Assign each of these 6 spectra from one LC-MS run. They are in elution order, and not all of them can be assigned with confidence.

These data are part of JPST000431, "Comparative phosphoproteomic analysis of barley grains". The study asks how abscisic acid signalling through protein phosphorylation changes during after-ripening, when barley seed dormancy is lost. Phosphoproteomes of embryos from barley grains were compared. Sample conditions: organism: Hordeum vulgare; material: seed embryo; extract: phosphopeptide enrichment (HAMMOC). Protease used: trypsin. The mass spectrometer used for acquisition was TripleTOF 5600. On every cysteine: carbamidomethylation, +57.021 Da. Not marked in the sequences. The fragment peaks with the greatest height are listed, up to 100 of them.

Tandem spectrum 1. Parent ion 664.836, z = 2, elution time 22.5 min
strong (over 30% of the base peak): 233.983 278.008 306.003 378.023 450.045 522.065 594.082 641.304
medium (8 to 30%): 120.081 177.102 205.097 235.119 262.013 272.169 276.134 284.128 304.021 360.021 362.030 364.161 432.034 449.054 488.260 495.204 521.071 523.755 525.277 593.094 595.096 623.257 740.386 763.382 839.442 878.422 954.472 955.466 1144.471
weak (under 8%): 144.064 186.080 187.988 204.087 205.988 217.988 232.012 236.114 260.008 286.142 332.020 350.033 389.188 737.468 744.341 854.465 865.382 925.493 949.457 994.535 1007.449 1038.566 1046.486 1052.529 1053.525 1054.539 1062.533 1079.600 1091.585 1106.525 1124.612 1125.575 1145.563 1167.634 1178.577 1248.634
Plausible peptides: {"GFAVDVVPHEMK": "98%"}
Observed mass: 1327.657 Da
Interpreted peaks: 120.081: immonium F; 177.102: a2; 205.097: b2; 276.134: b3; 389.188: y3-H2O; 641.304: y5; 839.442: y7; 954.472: y8

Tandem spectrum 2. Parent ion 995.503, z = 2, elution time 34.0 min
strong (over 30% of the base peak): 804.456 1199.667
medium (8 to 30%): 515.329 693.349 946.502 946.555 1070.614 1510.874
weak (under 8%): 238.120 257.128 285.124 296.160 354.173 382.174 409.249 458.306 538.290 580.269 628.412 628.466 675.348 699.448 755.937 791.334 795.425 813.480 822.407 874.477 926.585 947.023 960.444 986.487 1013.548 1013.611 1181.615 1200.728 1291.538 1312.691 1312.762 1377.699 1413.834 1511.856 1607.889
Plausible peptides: {"SGS(+79.97)APPTIEGSLNAIGGLLR": "60%", "S(+79.97)GSAPPTIEGSLNAIGGLLR": "35%"}
The peaks do not settle the modification site.
Observed mass: 1988.991 Da
Interpreted peaks (top candidate): 285.124: b4-H3PO4; 296.160: int(PPT); 382.174: b5-H3PO4; 458.306: y4; 515.329: y5; 580.269: b7-H3PO4; 628.412: y6; 693.349: b8-H3PO4; 699.448: y7; 755.937: y15^2+; 791.334: b8; 804.456: y16^2+; 813.480: y8; 822.407: b9-H3PO4; 874.477: y18-H3PO4^2+; 926.585: y9; 946.502: precursor-H3PO4^2+; 986.487: precursor-H2O^2+; 1013.611: y10; 1070.614: y11; 1199.667: y12; 1291.538: b13; 1312.762: y13; 1377.699: b15-H3PO4; 1413.834: y14; 1510.874: y15; 1607.889: y16

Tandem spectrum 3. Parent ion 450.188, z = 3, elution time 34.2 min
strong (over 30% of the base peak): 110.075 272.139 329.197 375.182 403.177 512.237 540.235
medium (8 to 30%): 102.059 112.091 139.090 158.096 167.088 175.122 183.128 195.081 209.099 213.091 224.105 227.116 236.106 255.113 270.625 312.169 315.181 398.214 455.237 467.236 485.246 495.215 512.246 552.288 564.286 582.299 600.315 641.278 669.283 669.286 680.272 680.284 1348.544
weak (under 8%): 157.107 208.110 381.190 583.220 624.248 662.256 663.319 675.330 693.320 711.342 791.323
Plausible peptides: {"RDMHEPSS(+79.97)PGR": "95%"}
Observed mass: 1347.542 Da
Interpreted peaks: 110.075: immonium H; 158.096: y1-NH3; 175.122: y1; 255.113: b2-NH3; 270.625: b4^2+; 272.139: b2; 312.169: y3-NH3; 329.197: y3; 375.182: a3; 398.214: y4-H3PO4; 403.177: b3; 485.246: y5-H3PO4; 512.246: a4; 540.235: b4; 582.299: y6-H3PO4; 583.220: y5; 662.256: y6-H2O; 669.283: b5; 680.272: y6; 711.342: y7-H3PO4; 791.323: y7-H2O

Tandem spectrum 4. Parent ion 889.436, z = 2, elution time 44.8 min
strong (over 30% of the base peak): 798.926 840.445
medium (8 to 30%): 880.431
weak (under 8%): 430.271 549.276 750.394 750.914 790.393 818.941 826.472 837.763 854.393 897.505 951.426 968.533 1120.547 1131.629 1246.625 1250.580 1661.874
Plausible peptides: {"T(+79.97)PPRDYAAPLGELAAR": "99%"}
Observed mass: 1776.857 Da
Interpreted peaks: 430.271: y4; 549.276: b5-H3PO4; 750.394: y14^2+; 790.393: y15-NH3^2+; 798.926: y15^2+; 826.472: y8; 840.445: precursor-H3PO4^2+; 854.393: b8-H3PO4; 880.431: precursor-H2O^2+; 897.505: y9; 968.533: y10; 1131.629: y11; 1246.625: y12; 1250.580: b12-H3PO4

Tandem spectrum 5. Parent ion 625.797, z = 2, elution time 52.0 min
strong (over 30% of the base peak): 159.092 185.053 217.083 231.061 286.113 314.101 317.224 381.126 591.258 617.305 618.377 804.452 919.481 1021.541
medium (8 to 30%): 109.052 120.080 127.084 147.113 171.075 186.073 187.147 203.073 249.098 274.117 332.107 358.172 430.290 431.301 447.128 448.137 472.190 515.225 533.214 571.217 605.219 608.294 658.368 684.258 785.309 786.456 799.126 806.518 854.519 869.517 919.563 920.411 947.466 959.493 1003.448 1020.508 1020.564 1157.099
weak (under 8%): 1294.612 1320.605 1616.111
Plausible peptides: {"DDTDWSTLGLK": "99%"}
Observed mass: 1249.579 Da
Interpreted peaks: 147.113: y1; 159.092: immonium W; 231.061: b2; 314.101: b3-H2O; 317.224: y3; 332.107: b3; 447.128: b4; 618.377: y6; 786.456: y7-H2O; 804.452: y7; 919.481: y8

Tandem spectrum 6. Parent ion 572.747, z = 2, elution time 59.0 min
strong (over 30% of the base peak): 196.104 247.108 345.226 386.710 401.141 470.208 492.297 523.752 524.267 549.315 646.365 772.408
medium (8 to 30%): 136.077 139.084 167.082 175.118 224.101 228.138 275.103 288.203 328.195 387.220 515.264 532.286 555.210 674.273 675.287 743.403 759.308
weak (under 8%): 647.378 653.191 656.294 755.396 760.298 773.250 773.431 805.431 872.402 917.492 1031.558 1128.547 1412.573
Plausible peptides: {"(-17.03)-QYGS(+79.97)PGFGLR": "99%"}
Observed mass: 1143.479 Da
Interpreted peaks: 136.077: immonium Y; 175.118: y1; 247.108: a2; 275.103: b2; 288.203: y2; 328.195: y3-NH3; 345.226: y3; 386.710: y8-H3PO4^2+; 401.141: b4-H3PO4; 492.297: y4; 523.752: precursor-H3PO4^2+; 532.286: y5-NH3; 549.315: y5; 555.210: b6-H3PO4; 646.365: y6; 653.191: b6; 759.308: b8-H3PO4; 772.408: y8-H3PO4; 872.402: b9-H3PO4